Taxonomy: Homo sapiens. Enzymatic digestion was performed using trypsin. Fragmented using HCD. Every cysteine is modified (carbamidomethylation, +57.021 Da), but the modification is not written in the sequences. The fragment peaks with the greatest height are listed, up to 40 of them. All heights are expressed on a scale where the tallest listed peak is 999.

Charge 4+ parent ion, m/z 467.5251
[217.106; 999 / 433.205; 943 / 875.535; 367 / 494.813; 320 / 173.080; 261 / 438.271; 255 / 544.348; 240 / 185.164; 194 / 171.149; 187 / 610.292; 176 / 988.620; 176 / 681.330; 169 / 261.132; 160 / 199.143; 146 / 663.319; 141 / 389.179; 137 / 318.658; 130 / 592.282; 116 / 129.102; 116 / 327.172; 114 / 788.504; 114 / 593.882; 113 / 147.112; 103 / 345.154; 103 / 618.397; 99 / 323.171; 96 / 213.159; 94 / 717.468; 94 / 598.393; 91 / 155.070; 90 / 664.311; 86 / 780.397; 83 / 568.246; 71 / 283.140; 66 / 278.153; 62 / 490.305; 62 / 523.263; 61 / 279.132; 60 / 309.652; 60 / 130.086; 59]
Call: LSHANSAVVLSAVKVLMK (confidence 0.99)
Modified residues: none | Precursor mass error: -2.6 ppm | Bond coverage: 12 of 17 | Precursor neutral mass: 1866.071 Da | Order not fixed by the main ion series: L1-N5, V15-L16
Matched peaks: y1-H2O 129.102, y1-NH3 130.086, y1 147.112, int VV-CO 171.149, int VL-CO 185.164, int VV 199.143, int VL 213.159, y2 278.153, y8²⁺ 438.271, y4 490.305, y9²⁺ 494.813, b5 523.263, y10²⁺ 544.348, b6-H2O 592.282, y11²⁺ 593.882, b6 610.292, y5 618.397, b7-H2O 663.319, b7 681.330, y6 717.468, b8 780.397, y7 788.504, y8 875.535, y9 988.620